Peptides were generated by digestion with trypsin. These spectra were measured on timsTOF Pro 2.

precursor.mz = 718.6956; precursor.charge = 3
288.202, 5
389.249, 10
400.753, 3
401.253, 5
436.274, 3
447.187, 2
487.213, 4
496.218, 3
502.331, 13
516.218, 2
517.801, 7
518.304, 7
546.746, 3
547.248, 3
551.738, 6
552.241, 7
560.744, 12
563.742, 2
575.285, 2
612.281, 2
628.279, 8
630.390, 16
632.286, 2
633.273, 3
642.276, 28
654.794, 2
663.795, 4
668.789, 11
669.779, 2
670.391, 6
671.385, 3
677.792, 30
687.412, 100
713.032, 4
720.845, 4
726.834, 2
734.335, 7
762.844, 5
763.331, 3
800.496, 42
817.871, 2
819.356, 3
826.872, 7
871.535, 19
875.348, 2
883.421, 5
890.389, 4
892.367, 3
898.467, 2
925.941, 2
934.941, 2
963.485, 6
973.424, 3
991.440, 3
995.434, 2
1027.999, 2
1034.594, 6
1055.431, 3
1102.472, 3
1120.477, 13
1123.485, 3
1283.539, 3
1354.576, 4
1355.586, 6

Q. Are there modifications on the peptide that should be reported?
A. Modifications to report: none.

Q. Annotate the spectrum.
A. 687.412: y6 | 800.496: y7 | 677.792: b12++ | 642.276: b11++ | 871.535: y8 | 630.390: y5 | 502.331: y4 | 1120.477: b10 | 560.744: b10++ | 668.789: b12-H2O++ | 389.249: y3 | 518.304: y9++ 13C | 552.241: b10-H2O++ 13C | 734.335: b13++ | 517.801: y9++ | 826.872: b15++ | 1034.594: y9 | 963.485: y17++ | 551.738: b10-H2O++ | 670.391: y6-NH3 | 288.202: y2 | 762.844: b14++ | 883.421: b16++ | 890.389: b8 | 1354.576: b12 | 487.213: b9-H2O++ | 633.273: b11-H2O++ | 991.440: b9 | 400.753: y7++ | 1102.472: b10-H2O | 496.218: b9++ | 819.356: b7 | 436.274: y8++ | 973.424: b9-H2O | 1283.539: b11 | 817.871: b15-H2O++ | 575.285: b5 | 1027.999: y18++ | 447.187: b4

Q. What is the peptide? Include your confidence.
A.
* VEMSKEDATEYALGQLTLR (99%)

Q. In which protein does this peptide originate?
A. Capsid maturation protease (12, Q9B0A9), residues 99 to 117.